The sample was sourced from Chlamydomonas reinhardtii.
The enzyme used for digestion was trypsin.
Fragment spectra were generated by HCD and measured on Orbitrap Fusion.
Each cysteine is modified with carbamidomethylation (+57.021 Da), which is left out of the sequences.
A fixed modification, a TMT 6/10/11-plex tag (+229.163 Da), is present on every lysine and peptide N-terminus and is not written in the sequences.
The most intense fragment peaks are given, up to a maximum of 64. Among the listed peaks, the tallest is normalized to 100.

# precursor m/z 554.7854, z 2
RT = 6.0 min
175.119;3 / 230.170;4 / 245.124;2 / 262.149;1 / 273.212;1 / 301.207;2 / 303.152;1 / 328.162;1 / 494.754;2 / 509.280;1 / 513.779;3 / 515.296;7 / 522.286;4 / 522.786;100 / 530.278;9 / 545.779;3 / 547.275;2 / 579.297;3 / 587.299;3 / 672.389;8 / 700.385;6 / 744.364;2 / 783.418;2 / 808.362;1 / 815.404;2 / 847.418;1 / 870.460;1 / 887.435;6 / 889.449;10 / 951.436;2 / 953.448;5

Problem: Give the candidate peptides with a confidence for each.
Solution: AGGDGIM(ox)SR, probability 0.99

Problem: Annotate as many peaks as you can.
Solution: y1 175.119; y2 262.149; y5 579.297; y8 808.362; b1 301.207; b4 530.278; b5 587.299; b6 700.385; b7 847.418; y2-NH3 245.124; y5-CH4SO 515.296; y8-CH4SO 744.364; b7-CH4SO 783.418; a1 273.212; a6 672.389; p-CH4SO 2+ 522.786; p-H2O 2+ 545.779; cleaved tag 230.170

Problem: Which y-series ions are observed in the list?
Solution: y1, y2, y5 and y8.

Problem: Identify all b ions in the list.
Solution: b1, b4, b5, b6 and b7.

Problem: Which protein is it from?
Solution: 1,3-beta-glucan synthase (CHLRE_13g574900v5, A0A2K3CZX6), residues 2120 to 2128.

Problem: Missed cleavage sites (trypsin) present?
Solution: None present.